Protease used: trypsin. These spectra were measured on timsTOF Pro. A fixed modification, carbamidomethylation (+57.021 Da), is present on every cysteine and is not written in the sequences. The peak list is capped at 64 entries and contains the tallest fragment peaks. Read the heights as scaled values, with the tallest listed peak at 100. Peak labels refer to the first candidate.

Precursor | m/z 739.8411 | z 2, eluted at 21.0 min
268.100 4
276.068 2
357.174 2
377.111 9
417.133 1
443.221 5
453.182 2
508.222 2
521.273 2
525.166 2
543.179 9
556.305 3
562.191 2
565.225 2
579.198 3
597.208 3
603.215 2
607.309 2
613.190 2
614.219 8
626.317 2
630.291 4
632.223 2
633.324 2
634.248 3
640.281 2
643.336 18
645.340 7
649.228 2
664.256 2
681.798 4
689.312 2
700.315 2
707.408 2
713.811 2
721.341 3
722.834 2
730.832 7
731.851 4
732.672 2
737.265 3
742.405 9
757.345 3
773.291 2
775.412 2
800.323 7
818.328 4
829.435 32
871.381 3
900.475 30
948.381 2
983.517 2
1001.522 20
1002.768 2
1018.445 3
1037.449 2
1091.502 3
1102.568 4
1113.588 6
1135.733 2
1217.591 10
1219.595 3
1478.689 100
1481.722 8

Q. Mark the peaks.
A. 377.111 (b3+) | 443.221 (y4+) | 556.305 (y5+) | 579.198 (b5+) | 632.223 (b6-H2O+) | 643.336 (y6+) | 689.312 (y13++) | 730.832 (prec-H2O++) | 737.265 (b7+) | 742.405 (y7+) | 818.328 (b8-H2O+) | 829.435 (y8+) | 900.475 (y9+) | 983.517 (y10-H2O+) | 1001.522 (y10+) | 1018.445 (b10-H2O+) | 1102.568 (y11+) | 1217.591 (y12+)

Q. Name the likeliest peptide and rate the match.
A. TCDTTASVSLVSTH (confidence 0.99)

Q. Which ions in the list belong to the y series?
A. y4, y5, y6, y7, y8, y9, y10, y11, y12 and y13.

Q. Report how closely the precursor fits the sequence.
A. theoretical_mz=739.8432; error=-2.9 ppm.

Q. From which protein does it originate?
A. DJ-1/PfpI domain-containing protein (PDIGIT_LOCUS3202, A0A9W4U7B4), residues 87 to 100.

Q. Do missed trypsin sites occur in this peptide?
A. Zero missed sites.